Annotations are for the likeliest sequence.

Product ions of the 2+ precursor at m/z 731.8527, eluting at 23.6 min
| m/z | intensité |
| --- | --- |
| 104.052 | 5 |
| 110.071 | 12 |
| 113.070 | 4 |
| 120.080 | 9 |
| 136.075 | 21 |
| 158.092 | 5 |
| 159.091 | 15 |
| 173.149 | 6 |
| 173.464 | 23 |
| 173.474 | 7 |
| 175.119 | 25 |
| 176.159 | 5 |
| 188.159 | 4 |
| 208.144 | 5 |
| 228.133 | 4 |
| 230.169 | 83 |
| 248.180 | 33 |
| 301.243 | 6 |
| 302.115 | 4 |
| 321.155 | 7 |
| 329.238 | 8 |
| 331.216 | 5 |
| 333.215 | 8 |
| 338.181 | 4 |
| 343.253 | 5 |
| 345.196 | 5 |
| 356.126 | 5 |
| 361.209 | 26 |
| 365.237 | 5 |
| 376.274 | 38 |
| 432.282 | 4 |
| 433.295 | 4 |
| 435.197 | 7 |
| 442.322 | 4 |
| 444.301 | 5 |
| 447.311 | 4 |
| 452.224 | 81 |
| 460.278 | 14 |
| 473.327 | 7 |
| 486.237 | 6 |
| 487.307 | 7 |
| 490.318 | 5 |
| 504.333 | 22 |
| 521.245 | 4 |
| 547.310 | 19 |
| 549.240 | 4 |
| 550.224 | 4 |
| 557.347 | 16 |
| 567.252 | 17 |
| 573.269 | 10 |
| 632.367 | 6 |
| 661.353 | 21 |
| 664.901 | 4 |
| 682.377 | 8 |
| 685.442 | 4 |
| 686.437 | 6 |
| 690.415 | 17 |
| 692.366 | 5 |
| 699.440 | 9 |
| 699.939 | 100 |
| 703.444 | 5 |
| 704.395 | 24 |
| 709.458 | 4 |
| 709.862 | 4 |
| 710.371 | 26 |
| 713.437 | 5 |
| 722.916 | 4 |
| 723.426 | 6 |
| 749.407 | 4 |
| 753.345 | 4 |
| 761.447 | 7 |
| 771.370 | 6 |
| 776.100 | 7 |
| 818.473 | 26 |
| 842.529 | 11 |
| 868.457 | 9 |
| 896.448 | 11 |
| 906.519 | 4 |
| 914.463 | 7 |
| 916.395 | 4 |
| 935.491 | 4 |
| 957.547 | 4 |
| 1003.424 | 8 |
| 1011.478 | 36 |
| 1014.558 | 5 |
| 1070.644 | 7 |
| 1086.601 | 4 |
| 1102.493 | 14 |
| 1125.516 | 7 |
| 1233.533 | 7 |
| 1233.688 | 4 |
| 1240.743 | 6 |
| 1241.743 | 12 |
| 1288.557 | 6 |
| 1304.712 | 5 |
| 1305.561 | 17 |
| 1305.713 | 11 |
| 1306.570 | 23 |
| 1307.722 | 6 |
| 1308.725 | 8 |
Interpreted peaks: y1 = 175.119, y2 = 338.181, y3 = 452.224, y4 = 567.252, y6 = 916.395, y7 = 1003.424, y8 = 1102.493, b1 = 361.209, b2 = 460.278, b3 = 547.310, b4 = 710.371, b5 = 896.448, b6 = 1011.478, b7 = 1125.516, y1-NH3 = 158.092, y2-NH3 = 321.155, y3-NH3 = 435.197, y4-H2O = 549.240, y4-NH3 = 550.224, b4-H2O = 692.366, a1 = 333.215, a2 = 432.282, a4 = 682.377, a5 = 868.457, imm. M = 104.052, imm. Y = 136.075, imm. W = 159.091, cleaved tag = 230.169
Interpretation: (+229.16)-MVSYWN(+0.98)NYR (confident)
Modified residues: a TMT 6/10/11-plex tag on the N-terminus and deamidation on N6
Elemental formula: C64[13C]4H96N15[15N]O18S
Calculated monoisotopic mass: 1461.6914 Da
Intensity explained: 40%
Backbone bonds with an ion: 8 of 8
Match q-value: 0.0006
From protein: Metalloprotease MEP1-like protein (CTHT_0064060, G0SEK4)
Protein positions: 281-289
Taxon: Chaetomium thermophilum
Observed mass: 1461.691 Da

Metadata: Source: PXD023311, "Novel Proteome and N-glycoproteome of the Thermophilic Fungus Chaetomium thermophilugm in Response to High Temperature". Taxon: Thermochaetoides thermophila. Recorded for this sample: strain: CGMCC 3.17990; material: mycelium; medium: CCM medium; time: 3 days growth; temperature: 30, 50 and 55 °C mixed in one TMT set; fraction: 13. The enzyme used for digestion was trypsin. Acquired on Q Exactive Plus with HCD.